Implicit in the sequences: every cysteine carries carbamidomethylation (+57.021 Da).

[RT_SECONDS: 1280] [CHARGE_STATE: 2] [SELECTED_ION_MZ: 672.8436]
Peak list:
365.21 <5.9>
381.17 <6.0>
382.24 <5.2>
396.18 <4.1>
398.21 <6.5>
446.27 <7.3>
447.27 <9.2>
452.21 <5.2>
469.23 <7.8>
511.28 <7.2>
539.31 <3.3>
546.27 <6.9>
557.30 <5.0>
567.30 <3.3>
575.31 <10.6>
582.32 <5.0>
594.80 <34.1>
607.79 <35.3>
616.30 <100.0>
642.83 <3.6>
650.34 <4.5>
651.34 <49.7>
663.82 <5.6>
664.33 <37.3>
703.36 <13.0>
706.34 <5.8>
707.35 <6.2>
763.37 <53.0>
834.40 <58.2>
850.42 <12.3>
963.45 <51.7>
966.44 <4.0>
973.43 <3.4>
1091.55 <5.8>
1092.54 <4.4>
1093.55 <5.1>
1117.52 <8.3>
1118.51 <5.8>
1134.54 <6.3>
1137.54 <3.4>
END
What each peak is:
616.30: y11 2+
834.40: y8
763.37: y7
963.45: y9
664.33: prec-NH3 2+
607.79: y11-NH3 2+
575.31: y5
1117.52: y10-NH3
469.23: int(PK(carb)EA)
446.27: y4
511.28: b4
1134.54: y10
365.21: b3-NH3
706.34: y6
382.24: b3
557.30: y5-H2O
582.32: b5
Best hit: LPK(carb)EAGMETAVR (0.80); alternatively (carb)-LPKEAGMETAVR (0.10)
The doubt is over which residue is modified.

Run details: Sample details: organism: Macaca fascicularis; material: sperm. The digesting enzyme was trypsin. The instrument was timsTOF Pro.